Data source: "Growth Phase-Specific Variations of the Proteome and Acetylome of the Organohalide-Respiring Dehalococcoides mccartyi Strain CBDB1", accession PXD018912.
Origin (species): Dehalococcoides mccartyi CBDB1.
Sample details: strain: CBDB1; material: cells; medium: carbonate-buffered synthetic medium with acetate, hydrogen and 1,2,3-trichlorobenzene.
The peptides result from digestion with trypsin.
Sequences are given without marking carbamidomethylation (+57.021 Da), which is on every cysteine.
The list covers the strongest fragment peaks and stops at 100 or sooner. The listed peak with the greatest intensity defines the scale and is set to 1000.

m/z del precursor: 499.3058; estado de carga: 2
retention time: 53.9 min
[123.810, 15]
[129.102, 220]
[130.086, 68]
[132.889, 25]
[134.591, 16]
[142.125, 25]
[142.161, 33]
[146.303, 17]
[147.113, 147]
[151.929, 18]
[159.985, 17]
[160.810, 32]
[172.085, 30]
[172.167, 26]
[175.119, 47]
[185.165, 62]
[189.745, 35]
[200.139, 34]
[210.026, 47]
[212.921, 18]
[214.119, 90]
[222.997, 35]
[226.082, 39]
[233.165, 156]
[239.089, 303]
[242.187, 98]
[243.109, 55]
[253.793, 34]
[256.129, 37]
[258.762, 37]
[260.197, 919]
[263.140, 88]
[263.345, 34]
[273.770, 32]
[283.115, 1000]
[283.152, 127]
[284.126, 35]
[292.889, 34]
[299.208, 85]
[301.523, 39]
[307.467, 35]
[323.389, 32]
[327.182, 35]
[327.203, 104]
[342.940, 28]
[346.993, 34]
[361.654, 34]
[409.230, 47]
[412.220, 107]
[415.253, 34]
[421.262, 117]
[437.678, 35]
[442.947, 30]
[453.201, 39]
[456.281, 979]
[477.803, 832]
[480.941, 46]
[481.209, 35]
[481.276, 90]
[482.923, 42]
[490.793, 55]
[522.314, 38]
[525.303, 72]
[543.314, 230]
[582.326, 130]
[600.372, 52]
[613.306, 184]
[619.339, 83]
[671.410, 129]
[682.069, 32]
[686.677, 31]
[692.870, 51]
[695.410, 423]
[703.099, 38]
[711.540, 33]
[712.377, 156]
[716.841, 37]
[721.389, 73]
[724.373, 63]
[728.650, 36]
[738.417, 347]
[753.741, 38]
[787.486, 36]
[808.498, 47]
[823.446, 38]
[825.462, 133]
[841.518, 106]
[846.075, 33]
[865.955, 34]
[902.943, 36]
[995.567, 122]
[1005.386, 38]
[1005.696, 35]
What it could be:
1. (+43.01)-LGIKPADIK 0.90
Modified residues: carbamylation on the N-terminus
Calculated mass: 996.5968 Da
Backbone bonds with an ion: 6 of 8
Annotated peaks: 147.113 is y1, 260.197 is y2, 543.314 is y5, 671.410 is y6, 841.518 is y8, 421.262 is y8++, 214.119 is b2, 327.203 is b3, 738.417 is b7, 130.086 is y1-NH3, 242.187 is y2-H2O, 525.303 is y5-H2O, 721.389 is b7-NH3, 129.102 is a1, 299.208 is a3, 490.793 is prec-NH3++, 284.126 is int. PAD, 412.220 is int. KPAD